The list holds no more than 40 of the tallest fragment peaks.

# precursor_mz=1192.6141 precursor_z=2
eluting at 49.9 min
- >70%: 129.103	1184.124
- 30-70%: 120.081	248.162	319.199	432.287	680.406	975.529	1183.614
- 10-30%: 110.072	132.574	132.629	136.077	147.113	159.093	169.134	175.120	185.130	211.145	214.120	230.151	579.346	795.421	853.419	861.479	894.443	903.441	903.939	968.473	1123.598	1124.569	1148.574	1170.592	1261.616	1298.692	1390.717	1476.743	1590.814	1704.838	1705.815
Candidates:
#1 TSMDLDLDRTLTNIDTFLATK	0.99
Mods: none; Monoisotopic mass: 2383.1941 Da; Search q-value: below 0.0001; Source protein: Radical SAM domain protein (DVU_0182, Q72FN1); Protein's organism: Nitratidesulfovibrio vulgaris; Observed mass: 2383.214 Da
Assigned peaks:
| m/z | ion |
|---|---|
| 1184.124 | precursor-H2O²⁺ iso1 |
| 129.103 | y1-H2O |
| 319.199 | y3 |
| 120.081 | imm(F) |
| 248.162 | y2 |
| 1183.614 | precursor-H2O²⁺ |
| 680.406 | y6 |
| 432.287 | y4 |
| 975.529 | y17²⁺ |
| 903.939 | b16²⁺ iso1 |
| 579.346 | y5 |
| 147.113 | y1 |
| 1704.838 | b15 |
| 795.421 | y7 |
| 1261.616 | b11 |
| 903.441 | b16²⁺ |
| 894.443 | b16-H2O²⁺ |
| 861.479 | y15²⁺ |
| 185.130 | int(LA) |
| 1123.598 | y10 |
| 230.151 | y2-H2O |

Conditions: Species listed for the study: Nitratidesulfovibrio vulgaris str. Hildenborough and Methanococcus maripaludis S2. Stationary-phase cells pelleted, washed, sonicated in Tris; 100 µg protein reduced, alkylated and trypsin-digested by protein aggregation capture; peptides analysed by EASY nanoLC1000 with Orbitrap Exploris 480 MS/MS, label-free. Sample details: material: whole cells; medium: CCMA medium, anaerobic, 37 °C; time: stationary phase. The protease used was trypsin. Instrument = Orbitrap Exploris 480; fragmentation = HCD.